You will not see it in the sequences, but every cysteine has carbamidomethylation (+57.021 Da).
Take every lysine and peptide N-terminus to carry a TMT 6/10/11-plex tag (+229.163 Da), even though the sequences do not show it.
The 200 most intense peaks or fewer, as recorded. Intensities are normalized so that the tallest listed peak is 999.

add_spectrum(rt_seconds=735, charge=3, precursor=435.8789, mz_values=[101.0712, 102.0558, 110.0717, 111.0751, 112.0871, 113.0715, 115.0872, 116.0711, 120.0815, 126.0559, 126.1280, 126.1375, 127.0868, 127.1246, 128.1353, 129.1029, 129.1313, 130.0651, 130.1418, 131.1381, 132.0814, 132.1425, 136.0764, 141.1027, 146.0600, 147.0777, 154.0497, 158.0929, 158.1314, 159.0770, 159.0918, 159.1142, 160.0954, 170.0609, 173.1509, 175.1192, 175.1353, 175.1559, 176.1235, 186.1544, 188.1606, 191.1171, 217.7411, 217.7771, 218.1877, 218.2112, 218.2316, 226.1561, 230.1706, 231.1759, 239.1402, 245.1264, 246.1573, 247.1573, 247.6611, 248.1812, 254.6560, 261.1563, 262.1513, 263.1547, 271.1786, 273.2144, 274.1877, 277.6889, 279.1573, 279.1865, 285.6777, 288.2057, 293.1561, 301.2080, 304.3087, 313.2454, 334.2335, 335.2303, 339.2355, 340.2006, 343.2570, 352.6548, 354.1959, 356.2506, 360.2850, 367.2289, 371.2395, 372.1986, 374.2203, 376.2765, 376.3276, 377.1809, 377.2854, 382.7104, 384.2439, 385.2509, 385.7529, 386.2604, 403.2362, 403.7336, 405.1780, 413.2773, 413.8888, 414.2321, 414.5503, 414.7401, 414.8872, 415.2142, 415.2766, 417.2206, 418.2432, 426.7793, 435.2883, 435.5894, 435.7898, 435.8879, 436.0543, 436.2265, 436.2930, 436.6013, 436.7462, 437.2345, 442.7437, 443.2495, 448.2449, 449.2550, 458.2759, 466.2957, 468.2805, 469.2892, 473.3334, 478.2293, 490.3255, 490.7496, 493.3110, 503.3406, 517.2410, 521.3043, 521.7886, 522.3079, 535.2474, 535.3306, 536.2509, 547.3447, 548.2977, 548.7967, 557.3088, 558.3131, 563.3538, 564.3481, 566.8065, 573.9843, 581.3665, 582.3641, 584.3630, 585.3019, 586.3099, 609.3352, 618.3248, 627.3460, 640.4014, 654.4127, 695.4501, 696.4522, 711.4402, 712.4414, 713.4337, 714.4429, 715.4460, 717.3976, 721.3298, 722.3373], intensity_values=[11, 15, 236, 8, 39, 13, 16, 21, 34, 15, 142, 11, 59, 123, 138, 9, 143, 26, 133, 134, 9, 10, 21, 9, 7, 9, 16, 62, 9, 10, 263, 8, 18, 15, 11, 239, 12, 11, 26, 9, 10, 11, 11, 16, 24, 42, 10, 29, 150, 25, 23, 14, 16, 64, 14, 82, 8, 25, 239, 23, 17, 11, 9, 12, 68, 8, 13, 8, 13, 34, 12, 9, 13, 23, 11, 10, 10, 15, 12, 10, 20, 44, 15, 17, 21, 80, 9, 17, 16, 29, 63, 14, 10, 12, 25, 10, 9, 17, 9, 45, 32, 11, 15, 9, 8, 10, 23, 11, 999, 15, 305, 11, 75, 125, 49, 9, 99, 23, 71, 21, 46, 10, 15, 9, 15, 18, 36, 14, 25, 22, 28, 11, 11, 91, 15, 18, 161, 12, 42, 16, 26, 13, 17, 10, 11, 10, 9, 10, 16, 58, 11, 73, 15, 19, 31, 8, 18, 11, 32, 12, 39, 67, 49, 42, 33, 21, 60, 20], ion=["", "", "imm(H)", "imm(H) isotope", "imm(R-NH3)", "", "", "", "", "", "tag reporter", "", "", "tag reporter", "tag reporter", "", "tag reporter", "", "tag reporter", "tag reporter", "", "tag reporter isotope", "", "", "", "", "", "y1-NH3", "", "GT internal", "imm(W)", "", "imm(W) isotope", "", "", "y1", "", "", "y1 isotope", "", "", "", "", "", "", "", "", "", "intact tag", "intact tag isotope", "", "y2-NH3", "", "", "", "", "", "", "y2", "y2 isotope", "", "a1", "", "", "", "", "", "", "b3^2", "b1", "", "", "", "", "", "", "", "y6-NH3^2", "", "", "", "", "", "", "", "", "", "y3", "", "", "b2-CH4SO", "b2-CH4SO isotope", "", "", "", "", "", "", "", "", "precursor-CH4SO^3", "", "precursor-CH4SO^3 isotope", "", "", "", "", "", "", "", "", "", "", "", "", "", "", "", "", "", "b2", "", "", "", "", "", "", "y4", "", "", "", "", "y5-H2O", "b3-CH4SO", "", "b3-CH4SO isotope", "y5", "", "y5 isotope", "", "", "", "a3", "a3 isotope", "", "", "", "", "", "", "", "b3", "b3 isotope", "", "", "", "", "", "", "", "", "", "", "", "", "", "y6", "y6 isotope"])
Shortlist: {"AM[+15.9949]HWGTDSR": 0.99}
Mods: oxidation on M2; Elemental formula: C52[13C]4H85N16[15N]O17S; Theoretical neutral mass: 1304.6135 Da; Error: +1.1 ppm; Intensity explained: 42%; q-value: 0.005; Observed mass: 1304.615 Da; Order not shown by the fragments: none

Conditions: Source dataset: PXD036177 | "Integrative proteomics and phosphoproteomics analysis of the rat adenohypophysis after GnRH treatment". The specimen is from Rattus norvegicus. Sample details: material: adenohypophysis; multiplexed conditions: negative control and GnRH (gonadorelin) treated. Enzyme used for proteolysis: trypsin. These are HCD spectra acquired on Q Exactive HF.